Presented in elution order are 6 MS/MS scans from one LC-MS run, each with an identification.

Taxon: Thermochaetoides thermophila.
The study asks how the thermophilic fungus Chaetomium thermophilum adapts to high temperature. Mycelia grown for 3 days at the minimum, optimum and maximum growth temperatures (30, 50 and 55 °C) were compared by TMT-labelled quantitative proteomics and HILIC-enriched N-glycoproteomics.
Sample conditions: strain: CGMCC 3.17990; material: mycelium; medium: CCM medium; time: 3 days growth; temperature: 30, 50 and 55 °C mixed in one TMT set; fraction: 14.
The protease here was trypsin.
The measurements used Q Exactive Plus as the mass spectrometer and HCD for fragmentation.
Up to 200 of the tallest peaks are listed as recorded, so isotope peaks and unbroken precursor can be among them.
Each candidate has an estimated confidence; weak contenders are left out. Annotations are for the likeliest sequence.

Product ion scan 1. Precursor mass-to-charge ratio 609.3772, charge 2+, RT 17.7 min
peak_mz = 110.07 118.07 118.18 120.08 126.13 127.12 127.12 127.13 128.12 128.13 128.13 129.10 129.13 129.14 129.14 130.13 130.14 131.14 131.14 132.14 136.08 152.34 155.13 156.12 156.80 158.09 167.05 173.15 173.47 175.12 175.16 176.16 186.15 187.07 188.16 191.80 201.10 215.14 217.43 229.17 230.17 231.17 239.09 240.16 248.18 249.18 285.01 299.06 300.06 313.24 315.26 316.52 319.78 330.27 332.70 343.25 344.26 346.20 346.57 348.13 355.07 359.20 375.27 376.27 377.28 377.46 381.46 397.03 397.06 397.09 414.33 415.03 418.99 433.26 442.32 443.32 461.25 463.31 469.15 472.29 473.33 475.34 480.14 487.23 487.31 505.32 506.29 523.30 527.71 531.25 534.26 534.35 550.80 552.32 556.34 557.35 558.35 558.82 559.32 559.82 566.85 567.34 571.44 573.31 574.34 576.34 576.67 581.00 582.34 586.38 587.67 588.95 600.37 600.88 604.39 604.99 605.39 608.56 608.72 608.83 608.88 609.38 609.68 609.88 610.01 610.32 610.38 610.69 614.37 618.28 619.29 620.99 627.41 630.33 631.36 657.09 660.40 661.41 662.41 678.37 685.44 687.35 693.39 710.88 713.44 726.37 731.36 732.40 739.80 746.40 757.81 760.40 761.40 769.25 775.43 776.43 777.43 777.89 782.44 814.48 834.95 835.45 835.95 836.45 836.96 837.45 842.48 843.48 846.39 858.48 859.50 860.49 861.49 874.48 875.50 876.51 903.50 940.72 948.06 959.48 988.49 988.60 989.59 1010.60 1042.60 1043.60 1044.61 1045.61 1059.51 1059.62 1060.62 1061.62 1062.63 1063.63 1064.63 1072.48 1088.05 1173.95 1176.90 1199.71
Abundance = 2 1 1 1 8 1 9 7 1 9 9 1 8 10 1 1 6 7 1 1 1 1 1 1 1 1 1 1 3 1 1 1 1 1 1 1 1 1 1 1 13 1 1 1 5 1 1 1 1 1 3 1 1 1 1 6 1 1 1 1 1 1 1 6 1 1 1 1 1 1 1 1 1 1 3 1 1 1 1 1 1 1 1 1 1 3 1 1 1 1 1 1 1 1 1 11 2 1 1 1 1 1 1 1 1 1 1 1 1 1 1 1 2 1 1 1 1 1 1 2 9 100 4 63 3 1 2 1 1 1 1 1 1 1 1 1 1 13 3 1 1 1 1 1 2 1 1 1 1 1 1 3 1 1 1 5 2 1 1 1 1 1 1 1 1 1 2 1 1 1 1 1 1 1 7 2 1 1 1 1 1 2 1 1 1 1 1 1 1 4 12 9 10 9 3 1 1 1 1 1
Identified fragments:
376.27  y1 +K(tmt)
505.32  y2 +E
604.39  y3 +V
661.41  y4 +G
776.43  y5 +D
875.50  y6 +V
343.25  b1 +(tmt)-L
442.32  b2 +V
557.35  b3 +D
614.37  b4 +G
713.44  b5 +V
842.48  b6 +E
487.31  y2-H2O
586.38  y3-H2O
858.48  y6-NH3
315.26  a1
414.33  a2
685.44  a5
814.48  a6
600.37  p-H2O^2+
609.38  p^2+
230.17  whole tag
126.13  reporter
127.12  reporter
127.12  reporter
127.13  reporter
128.12  reporter
128.13  reporter
128.13  reporter
129.13  reporter
129.14  reporter
129.14  reporter
130.13  reporter
130.14  reporter
131.14  reporter
131.14  reporter
132.14  reporter isotope
231.17  whole tag isotope
344.26  b1 isotope
377.28  y1 isotope
443.32  b2 isotope
558.35  b3 isotope
600.88  p-H2O^2+ isotope
605.39  y3 isotope
609.88  p^2+ isotope
610.38  p^2+ 2nd isotope
662.41  y4 isotope
777.43  y5 isotope
843.48  b6 isotope
876.51  y6 isotope
Peptide candidates: {"(tmt)-LVDGVEK(tmt)": "99%"}
Modified residues: a TMT 6/10/11-plex tag on the N-terminus and a TMT 6/10/11-plex tag on K7
Calculated monoisotopic mass: 1216.7433 Da

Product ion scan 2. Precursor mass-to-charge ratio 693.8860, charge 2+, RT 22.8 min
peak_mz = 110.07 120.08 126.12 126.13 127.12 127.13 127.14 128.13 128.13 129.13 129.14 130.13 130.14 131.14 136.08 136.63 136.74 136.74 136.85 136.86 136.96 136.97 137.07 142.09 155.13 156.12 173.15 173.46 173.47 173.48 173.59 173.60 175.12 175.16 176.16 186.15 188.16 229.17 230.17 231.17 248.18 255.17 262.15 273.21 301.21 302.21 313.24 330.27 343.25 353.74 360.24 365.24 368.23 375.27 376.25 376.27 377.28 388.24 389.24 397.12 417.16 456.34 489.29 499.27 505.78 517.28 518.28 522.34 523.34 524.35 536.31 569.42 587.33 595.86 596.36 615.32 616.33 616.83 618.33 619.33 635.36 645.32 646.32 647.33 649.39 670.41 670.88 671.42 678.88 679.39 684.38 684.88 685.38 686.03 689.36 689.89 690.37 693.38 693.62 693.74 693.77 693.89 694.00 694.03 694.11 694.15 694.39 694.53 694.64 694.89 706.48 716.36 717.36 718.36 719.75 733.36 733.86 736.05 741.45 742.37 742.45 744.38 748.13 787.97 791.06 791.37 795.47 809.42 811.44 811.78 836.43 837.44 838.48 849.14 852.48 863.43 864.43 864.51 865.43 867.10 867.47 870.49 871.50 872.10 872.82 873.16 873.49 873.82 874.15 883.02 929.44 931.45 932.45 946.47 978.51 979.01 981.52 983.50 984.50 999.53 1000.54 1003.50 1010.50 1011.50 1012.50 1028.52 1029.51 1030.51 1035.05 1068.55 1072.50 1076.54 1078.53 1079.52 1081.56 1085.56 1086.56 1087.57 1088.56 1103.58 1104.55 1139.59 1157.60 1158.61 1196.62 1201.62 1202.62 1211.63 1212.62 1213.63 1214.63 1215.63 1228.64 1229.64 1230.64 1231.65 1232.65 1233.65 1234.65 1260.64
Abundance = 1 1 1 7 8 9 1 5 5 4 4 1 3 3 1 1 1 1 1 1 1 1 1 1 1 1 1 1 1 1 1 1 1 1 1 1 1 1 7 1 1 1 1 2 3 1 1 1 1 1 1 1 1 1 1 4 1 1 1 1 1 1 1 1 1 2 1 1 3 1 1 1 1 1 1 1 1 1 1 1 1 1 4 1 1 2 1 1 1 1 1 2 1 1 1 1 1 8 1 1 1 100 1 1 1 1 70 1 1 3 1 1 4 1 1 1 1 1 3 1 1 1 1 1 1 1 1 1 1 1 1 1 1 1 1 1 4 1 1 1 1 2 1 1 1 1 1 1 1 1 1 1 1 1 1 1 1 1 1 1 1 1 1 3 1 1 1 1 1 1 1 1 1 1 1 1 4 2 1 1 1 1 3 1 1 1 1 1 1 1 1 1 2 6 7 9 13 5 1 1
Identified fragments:
376.27  y1 +K(tmt)
523.34  y2 +F
670.41  y3 +F
741.45  y4 +A
870.49  y5 +E
999.53  y6 +E
1086.56  y7 +S
301.21  b1 +(tmt)-A
388.24  b2 +S
517.28  b3 +E
646.32  b4 +E
717.36  b5 +A
864.43  b6 +F
1011.50  b7 +F
852.48  y5-H2O
981.52  y6-H2O
1068.55  y7-H2O
499.27  b3-H2O
273.21  a1
360.24  a2
489.29  a3
618.33  a4
689.36  a5
836.43  a6
983.50  a7
684.88  p-H2O^2+
693.89  p^2+
417.16  internal SEEA
120.08  Imm-F
230.17  whole tag
126.12  reporter
126.13  reporter
127.12  reporter
127.13  reporter
127.14  reporter
128.13  reporter
128.13  reporter
129.13  reporter
129.14  reporter
130.13  reporter
130.14  reporter
131.14  reporter
231.17  whole tag isotope
302.21  b1 isotope
377.28  y1 isotope
389.24  b2 isotope
518.28  b3 isotope
524.35  y2 isotope
619.33  a4 isotope
647.33  b4 isotope
671.42  y3 isotope
685.38  p-H2O^2+ isotope
690.37  a5 isotope
718.36  b5 isotope
742.45  y4 isotope
837.44  a6 isotope
865.43  b6 isotope
871.50  y5 isotope
984.50  a7 isotope
1000.54  y6 isotope
1012.50  b7 isotope
1087.57  y7 isotope
1088.56  y7 2nd isotope
Peptide candidates: {"(tmt)-ASEEAFFK(tmt)": "99%"}
Modified residues: a TMT 6/10/11-plex tag on the N-terminus and a TMT 6/10/11-plex tag on K8
Calculated monoisotopic mass: 1385.7597 Da

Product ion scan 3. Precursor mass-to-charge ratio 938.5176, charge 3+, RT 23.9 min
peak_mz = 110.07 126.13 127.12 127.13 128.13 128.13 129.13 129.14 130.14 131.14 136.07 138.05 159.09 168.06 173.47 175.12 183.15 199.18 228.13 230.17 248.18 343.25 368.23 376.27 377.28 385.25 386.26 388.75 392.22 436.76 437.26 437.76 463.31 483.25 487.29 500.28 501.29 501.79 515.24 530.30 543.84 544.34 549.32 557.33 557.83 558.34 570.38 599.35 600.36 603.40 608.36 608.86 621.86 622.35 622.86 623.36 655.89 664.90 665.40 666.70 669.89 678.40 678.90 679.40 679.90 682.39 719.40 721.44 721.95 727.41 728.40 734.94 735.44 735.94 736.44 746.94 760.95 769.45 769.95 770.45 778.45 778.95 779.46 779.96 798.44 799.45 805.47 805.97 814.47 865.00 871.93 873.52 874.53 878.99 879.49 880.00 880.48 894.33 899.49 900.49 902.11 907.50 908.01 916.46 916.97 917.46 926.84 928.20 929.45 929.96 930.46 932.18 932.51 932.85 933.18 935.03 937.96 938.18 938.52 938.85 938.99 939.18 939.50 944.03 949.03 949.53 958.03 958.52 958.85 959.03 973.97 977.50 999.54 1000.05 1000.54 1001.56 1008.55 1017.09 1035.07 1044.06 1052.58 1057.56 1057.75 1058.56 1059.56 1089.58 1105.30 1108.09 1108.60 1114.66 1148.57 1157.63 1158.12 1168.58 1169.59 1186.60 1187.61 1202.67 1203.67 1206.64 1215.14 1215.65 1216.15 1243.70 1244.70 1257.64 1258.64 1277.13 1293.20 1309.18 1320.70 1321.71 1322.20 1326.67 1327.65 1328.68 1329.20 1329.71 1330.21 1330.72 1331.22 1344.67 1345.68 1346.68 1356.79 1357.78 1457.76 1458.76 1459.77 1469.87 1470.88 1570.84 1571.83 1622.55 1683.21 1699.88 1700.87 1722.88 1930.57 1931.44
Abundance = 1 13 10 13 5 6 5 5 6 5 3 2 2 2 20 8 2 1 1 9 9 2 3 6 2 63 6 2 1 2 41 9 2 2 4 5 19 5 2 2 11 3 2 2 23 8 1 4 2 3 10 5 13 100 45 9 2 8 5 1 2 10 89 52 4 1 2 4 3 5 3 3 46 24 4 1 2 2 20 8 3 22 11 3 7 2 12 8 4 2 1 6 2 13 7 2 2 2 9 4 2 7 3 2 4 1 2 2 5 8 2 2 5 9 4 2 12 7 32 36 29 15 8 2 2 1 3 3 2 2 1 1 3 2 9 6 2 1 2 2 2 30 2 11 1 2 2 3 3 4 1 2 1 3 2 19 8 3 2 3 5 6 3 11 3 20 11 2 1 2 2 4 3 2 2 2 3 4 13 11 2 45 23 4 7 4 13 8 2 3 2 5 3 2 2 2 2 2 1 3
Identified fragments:
175.12  y1 +R
385.25  y3 +PL
500.28  y4 +D
599.35  y5 +V
727.41  y6 +Q
798.44  y7 +A
899.49  y8 +T
1000.54  y9 +T
1057.56  y10 +G
1186.60  y11 +E
1257.64  y12 +A
1344.67  y13 +S
1457.76  y14 +I
1570.84  y15 +L
1699.88  y16 +E
873.52  b4
437.26  b4^2+
1001.56  b5 +Q
501.29  b5^2+
1114.66  b6 +I
557.83  b6^2+
1243.70  b7 +E
622.35  b7^2+
1356.79  b8 +L
678.90  b8^2+
1469.87  b9 +I
735.44  b9^2+
778.95  b10^2+ +S
814.47  b11^2+ +A
878.99  b12^2+ +E
907.50  b13^2+ +G
958.03  b14^2+ +T
1008.55  b15^2+ +T
1044.06  b16^2+ +A
1108.09  b17^2+ +Q
1157.63  b18^2+ +V
1215.14  b19^2+ +D
368.23  y3-NH3
483.25  y4-NH3
1168.58  y11-H2O
1326.67  y13-H2O
1327.65  y13-NH3
549.32  b6-NH3^2+
669.89  b8-H2O^2+
769.95  b10-H2O^2+
805.47  b11-H2O^2+
949.03  b14-H2O^2+
999.54  b15-H2O^2+
1035.07  b16-H2O^2+
1206.64  b19-NH3^2+
932.51  p-H2O^3+
228.13  internal QV
230.17  whole tag
126.13  reporter
127.12  reporter
127.13  reporter
128.13  reporter
128.13  reporter
129.13  reporter
129.14  reporter
130.14  reporter
131.14  reporter
386.26  y3 isotope
437.76  b4^2+ isotope
501.79  b5^2+ isotope
558.34  b6^2+ isotope
622.86  b7^2+ isotope
623.36  b7^2+ 2nd isotope
679.40  b8^2+ isotope
679.90  b8^2+ 2nd isotope
735.94  b9^2+ isotope
770.45  b10-H2O^2+ isotope
779.46  b10^2+ isotope
779.96  b10^2+ 2nd isotope
799.45  y7 isotope
805.97  b11-H2O^2+ isotope
874.53  b4 isotope
879.49  b12^2+ isotope
880.00  b12^2+ 2nd isotope
900.49  y8 isotope
908.01  b13^2+ isotope
932.85  p-H2O^3+ isotope
933.18  p-H2O^3+ 2nd isotope
949.53  b14-H2O^2+ isotope
958.52  b14^2+ isotope
959.03  b14^2+ 2nd isotope
1000.05  b15-H2O^2+ isotope
1058.56  y10 isotope
1108.60  b17^2+ isotope
1158.12  b18^2+ isotope
1169.59  y11-H2O isotope
1187.61  y11 isotope
1215.65  b19^2+ isotope
1216.15  b19^2+ 2nd isotope
1244.70  b7 isotope
1258.64  y12 isotope
1345.68  y13 isotope
1346.68  y13 2nd isotope
1357.78  b8 isotope
1458.76  y14 isotope
1459.77  y14 2nd isotope
1470.88  b9 isotope
1571.83  y15 isotope
1700.87  y16 isotope
Peptide candidates: {"(tmt)-NK(tmt)GDQIELISAEGTTAQVDPLR": "99%"}
Modified residues: a TMT 6/10/11-plex tag on the N-terminus and a TMT 6/10/11-plex tag on K2
Calculated monoisotopic mass: 2812.5336 Da

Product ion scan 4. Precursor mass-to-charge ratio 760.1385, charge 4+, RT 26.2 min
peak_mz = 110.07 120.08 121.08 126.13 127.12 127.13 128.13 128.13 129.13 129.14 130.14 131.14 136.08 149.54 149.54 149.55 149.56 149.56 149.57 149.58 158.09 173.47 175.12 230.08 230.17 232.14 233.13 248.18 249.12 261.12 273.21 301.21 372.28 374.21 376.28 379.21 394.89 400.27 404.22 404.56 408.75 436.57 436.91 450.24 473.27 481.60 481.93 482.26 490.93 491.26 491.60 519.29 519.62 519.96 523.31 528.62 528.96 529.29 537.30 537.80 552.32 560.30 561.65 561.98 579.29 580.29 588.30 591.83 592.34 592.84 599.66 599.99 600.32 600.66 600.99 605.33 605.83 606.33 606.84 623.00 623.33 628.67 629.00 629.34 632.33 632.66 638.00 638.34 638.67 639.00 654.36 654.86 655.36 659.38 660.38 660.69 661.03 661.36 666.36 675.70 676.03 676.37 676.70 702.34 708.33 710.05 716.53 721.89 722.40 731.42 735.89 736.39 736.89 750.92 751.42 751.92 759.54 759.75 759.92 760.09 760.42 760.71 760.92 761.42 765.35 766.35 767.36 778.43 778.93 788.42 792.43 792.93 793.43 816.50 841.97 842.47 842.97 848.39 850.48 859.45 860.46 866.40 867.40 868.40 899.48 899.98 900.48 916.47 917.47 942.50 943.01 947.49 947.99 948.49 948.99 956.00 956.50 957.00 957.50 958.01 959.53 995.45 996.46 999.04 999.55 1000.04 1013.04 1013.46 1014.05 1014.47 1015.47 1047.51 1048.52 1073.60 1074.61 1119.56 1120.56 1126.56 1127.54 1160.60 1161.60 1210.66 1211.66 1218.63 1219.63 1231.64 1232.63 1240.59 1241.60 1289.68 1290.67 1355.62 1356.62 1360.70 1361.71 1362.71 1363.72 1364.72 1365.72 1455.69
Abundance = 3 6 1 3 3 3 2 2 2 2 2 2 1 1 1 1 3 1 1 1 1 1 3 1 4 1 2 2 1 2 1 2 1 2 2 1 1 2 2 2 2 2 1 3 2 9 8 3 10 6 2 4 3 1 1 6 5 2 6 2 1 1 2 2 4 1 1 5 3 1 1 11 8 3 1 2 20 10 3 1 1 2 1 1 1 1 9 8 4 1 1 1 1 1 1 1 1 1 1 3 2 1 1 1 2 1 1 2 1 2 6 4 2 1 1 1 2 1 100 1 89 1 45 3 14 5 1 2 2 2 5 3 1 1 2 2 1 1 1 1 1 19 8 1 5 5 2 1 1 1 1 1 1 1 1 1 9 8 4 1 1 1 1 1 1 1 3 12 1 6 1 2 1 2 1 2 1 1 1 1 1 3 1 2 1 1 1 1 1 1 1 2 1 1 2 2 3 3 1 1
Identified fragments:
175.12  y1 +R
232.14  y2 +G
379.21  y3 +F
450.24  y4 +A
579.29  y5 +E
708.33  y6 +E
765.35  y7 +G
866.40  y8 +T
1013.46  y9 +F
1126.56  y10 +L
1240.59  y11 +N
1355.62  y12 +D
816.50  b3 +(tmt)-K(tmt)ND
408.75  b3^2+
473.27  b4^2+ +E
1073.60  b5 +Q
537.30  b5^2+
1210.66  b6 +H
605.83  b6^2+
404.22  b6^3+
654.36  b7^2+ +P
436.57  b7^3+
735.89  b8^2+ +Y
490.93  b8^3+
792.43  b9^2+ +I
528.62  b9^3+
841.97  b10^2+ +V
561.65  b10^3+
899.48  b11^2+ +D
599.99  b11^3+
956.50  b12^2+ +N
638.00  b12^3+
1013.04  b13^2+ +L
675.70  b13^3+
158.09  y1-NH3
848.39  y8-H2O
995.45  y9-H2O
947.49  b12-H2O^2+
947.99  b12-NH3^2+
230.08  internal ND
233.13  internal PY-CO
249.12  internal FT
261.12  internal PY
374.21  internal PYI
588.30  internal PYIVD
702.34  internal PYIVDN
110.07  Imm-H
120.08  Imm-F
136.08  Imm-Y
230.17  whole tag
126.13  reporter
127.12  reporter
127.13  reporter
128.13  reporter
128.13  reporter
129.13  reporter
129.14  reporter
130.14  reporter
131.14  reporter
121.08  Imm-F isotope
404.56  b6^3+ isotope
436.91  b7^3+ isotope
491.26  b8^3+ isotope
491.60  b8^3+ 2nd isotope
528.96  b9^3+ isotope
529.29  b9^3+ 2nd isotope
537.80  b5^2+ isotope
561.98  b10^3+ isotope
580.29  y5 isotope
600.32  b11^3+ isotope
600.66  b11^3+ 2nd isotope
600.99  b11^3+ 3rd isotope
606.33  b6^2+ isotope
606.84  b6^2+ 2nd isotope
638.34  b12^3+ isotope
638.67  b12^3+ 2nd isotope
639.00  b12^3+ 3rd isotope
654.86  b7^2+ isotope
655.36  b7^2+ 2nd isotope
676.03  b13^3+ isotope
676.37  b13^3+ 2nd isotope
676.70  b13^3+ 3rd isotope
736.39  b8^2+ isotope
736.89  b8^2+ 2nd isotope
766.35  y7 isotope
767.36  y7 2nd isotope
792.93  b9^2+ isotope
793.43  b9^2+ 2nd isotope
842.47  b10^2+ isotope
842.97  b10^2+ 2nd isotope
867.40  y8 isotope
868.40  y8 2nd isotope
899.98  b11^2+ isotope
900.48  b11^2+ 2nd isotope
948.49  b12-NH3^2+ isotope
948.99  b12-NH3^2+ 2nd isotope
957.00  b12^2+ isotope
957.50  b12^2+ 2nd isotope
996.46  y9-H2O isotope
1014.47  y9 isotope
1015.47  y9 2nd isotope
1074.61  b5 isotope
1211.66  b6 isotope
1241.60  y11 isotope
1356.62  y12 isotope
Peptide candidates: {"(tmt)-K(tmt)NDEQHPYIVDNLFTGEEAFGR": "99%"}
Modified residues: a TMT 6/10/11-plex tag on the N-terminus and a TMT 6/10/11-plex tag on K1
Calculated monoisotopic mass: 3036.5347 Da

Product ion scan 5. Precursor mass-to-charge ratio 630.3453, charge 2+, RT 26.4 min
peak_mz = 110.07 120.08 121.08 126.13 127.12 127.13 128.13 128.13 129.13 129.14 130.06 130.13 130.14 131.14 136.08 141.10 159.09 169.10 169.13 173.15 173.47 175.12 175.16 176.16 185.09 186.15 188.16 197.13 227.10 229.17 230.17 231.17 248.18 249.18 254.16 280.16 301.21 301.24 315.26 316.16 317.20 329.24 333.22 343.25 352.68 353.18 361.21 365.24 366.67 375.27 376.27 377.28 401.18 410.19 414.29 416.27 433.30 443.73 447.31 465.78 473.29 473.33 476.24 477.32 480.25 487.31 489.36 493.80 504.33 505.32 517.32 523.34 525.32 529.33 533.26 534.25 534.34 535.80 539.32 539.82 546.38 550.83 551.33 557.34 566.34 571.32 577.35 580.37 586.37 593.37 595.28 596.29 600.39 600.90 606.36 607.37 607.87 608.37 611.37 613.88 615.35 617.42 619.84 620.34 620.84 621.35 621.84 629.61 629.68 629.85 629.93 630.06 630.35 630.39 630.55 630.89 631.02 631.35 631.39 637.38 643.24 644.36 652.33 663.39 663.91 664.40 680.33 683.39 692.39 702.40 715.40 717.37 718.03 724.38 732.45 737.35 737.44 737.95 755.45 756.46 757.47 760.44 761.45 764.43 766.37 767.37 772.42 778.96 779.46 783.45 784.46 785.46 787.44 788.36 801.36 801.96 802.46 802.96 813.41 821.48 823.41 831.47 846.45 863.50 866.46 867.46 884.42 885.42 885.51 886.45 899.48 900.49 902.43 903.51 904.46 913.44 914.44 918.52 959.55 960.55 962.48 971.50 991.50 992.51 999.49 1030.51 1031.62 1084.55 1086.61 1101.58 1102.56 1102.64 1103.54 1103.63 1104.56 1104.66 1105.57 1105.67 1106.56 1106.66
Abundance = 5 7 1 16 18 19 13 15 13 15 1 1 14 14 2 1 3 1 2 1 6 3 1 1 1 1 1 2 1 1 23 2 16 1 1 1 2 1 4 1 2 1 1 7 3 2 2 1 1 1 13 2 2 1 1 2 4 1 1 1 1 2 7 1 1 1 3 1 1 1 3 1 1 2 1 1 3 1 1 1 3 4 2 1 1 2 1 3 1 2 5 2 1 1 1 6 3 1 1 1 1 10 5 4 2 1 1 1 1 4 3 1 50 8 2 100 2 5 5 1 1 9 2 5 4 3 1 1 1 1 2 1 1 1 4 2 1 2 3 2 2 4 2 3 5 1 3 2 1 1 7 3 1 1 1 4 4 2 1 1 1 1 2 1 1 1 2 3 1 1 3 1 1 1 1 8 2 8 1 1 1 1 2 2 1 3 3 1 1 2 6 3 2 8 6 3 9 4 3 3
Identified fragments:
376.27  y1 +K(tmt)
523.34  y2 +F
580.37  y3 +G
784.46  y5 +GF
899.48  y6 +D
361.21  b1 +(tmt)-M
476.24  b2 +D
533.26  b3 +G
680.33  b4 +F
737.35  b5 +G
884.42  b6 +F
333.22  a1
652.33  a4
630.35  p^2+
120.08  Imm-F
230.17  whole tag
126.13  reporter
127.12  reporter
127.13  reporter
128.13  reporter
128.13  reporter
129.13  reporter
129.14  reporter
130.13  reporter
130.14  reporter
131.14  reporter
121.08  Imm-F isotope
231.17  whole tag isotope
377.28  y1 isotope
785.46  y5 isotope
900.49  y6 isotope
Peptide candidates: {"(tmt)-MDGFGFK(tmt)": "90%"}
Modified residues: a TMT 6/10/11-plex tag on the N-terminus and a TMT 6/10/11-plex tag on K7
Calculated monoisotopic mass: 1258.6786 Da
Likely also present: (tmt)-LWDAGIK(tmt) (2+, m/z 630.89): y2 489.36, b2 529.33, y3 546.38, y4 617.42, b3 644.36, y5 732.45, b5 772.42, y6 918.52

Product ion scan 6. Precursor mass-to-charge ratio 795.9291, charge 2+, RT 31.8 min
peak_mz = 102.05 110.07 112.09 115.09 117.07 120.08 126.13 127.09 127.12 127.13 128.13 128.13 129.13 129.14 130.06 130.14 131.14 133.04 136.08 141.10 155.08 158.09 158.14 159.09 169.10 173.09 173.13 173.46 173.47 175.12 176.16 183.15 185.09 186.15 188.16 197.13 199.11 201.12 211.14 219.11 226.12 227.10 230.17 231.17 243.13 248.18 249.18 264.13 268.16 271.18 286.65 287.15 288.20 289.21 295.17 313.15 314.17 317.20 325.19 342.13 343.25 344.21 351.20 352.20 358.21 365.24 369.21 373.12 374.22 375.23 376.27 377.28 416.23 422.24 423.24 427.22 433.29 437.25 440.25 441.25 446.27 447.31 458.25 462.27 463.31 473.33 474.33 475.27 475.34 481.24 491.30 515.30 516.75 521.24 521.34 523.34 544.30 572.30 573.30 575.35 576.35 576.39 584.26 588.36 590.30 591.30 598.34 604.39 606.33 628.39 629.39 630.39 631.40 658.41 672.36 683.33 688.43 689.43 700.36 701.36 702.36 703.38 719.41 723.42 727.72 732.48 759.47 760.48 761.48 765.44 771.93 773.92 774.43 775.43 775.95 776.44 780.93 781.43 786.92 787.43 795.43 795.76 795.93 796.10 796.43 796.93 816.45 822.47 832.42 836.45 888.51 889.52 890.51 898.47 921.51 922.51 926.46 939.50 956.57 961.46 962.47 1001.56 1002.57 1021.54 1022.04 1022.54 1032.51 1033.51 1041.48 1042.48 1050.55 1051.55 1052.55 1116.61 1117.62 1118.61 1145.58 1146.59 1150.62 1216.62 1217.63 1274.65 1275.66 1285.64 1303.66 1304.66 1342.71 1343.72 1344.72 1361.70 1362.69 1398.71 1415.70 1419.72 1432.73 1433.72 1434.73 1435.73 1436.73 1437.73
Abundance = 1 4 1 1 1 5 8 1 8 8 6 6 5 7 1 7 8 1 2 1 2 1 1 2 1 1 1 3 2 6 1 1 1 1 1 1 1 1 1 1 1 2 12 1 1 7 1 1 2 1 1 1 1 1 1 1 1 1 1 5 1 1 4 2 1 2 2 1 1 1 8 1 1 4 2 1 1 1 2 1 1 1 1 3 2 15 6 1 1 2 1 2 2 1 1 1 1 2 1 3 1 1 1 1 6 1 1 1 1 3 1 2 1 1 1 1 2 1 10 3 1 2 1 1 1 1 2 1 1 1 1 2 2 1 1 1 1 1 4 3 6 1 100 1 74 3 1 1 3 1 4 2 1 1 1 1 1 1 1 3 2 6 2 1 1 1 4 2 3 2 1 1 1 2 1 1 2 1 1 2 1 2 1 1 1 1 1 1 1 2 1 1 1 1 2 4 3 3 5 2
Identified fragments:
175.12  y1 +R
288.20  y2 +L
375.23  y3 +S
446.27  y4 +A
630.39  y6 +AL
1001.56  y9 +IEE
1274.65  y12 +GTD
317.20  b1 +(tmt)-S
374.22  b2 +G
475.27  b3 +T
590.30  b4 +D
703.38  b5 +I
832.42  b6 +E
961.46  b7 +E
1032.51  b8 +A
1145.58  b9 +L
1216.62  b10 +A
1303.66  b11 +S
158.09  y1-NH3
271.18  y2-NH3
358.21  y3-NH3
1285.64  b11-H2O
289.21  a1
1275.66  a11
786.92  p-H2O^2+
795.93  p^2+
314.17  internal EAL
102.05  Imm-E
112.09  Imm-R-NH3
230.17  whole tag
126.13  reporter
127.12  reporter
127.13  reporter
128.13  reporter
128.13  reporter
129.13  reporter
129.14  reporter
130.14  reporter
131.14  reporter
231.17  whole tag isotope
591.30  b4 isotope
631.40  y6 isotope
787.43  p-H2O^2+ isotope
796.43  p^2+ isotope
796.93  p^2+ 2nd isotope
962.47  b7 isotope
1002.57  y9 isotope
1033.51  b8 isotope
1146.59  b9 isotope
1304.66  b11 isotope
Peptide candidates: {"(tmt)-SGTDIEEALASLR": "99%"}
Modified residues: a TMT 6/10/11-plex tag on the N-terminus
Calculated monoisotopic mass: 1589.8464 Da